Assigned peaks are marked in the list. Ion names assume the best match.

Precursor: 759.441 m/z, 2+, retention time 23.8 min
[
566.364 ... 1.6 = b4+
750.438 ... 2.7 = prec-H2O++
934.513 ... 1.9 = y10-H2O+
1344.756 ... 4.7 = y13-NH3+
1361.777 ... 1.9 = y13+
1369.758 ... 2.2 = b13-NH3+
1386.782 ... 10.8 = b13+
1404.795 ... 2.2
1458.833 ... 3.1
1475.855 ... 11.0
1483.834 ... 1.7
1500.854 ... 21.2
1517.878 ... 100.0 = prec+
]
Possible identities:
#1 RPRREGGPPGGLRL	60%

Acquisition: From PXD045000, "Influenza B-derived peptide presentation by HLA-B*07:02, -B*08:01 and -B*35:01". Derived from Homo sapiens. No protease digestion was performed before the peptides were measured. The data come from Q Exactive.